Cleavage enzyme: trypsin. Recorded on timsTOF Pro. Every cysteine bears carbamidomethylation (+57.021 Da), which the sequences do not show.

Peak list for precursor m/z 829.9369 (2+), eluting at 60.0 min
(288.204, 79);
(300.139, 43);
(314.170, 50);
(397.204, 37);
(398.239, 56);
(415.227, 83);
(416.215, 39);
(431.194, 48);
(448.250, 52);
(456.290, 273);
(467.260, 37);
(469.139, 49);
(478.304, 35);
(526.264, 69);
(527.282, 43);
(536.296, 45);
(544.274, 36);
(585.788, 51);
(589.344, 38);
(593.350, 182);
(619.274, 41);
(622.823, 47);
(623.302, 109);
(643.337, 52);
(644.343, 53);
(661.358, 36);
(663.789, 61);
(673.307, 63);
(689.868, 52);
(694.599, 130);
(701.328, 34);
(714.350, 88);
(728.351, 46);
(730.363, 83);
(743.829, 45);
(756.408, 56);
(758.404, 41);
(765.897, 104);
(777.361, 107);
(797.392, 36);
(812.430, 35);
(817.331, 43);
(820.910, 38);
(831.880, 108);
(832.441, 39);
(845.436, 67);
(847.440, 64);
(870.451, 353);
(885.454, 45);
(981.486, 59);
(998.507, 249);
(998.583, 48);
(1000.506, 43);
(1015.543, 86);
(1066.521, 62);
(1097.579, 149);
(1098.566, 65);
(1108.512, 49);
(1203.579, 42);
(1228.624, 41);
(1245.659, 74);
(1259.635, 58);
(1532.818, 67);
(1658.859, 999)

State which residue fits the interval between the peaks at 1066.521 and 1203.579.
The gap is 137.058, which matches histidine (H), residue mass 137.059.

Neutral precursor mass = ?
Subtract 1.00728 from the m/z and multiply the result by 2: 1657.859 Da.

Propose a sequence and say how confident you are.
EALTFVQNYHPALR
Probability correct: 99%

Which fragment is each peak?
* 288.204 = y2
* 314.170 = b3
* 397.204 = b4-H2O
* 456.290 = y4
* 544.274 = b5-H2O
* 593.350 = y5
* 622.823 = y10^2
* 643.337 = b6-H2O
* 661.358 = b6
* 756.408 = y6
* 870.451 = y7
* 885.454 = b8-H2O
* 981.486 = y8-NH3
* 998.507 = y8
* 1066.521 = b9
* 1097.579 = y9
* 1203.579 = b10
* 1658.859 = precursor

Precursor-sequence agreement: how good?
Theoretical m/z 829.9361; mass error +1.0 ppm.

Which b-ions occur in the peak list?
b3, b6, b9 and b10.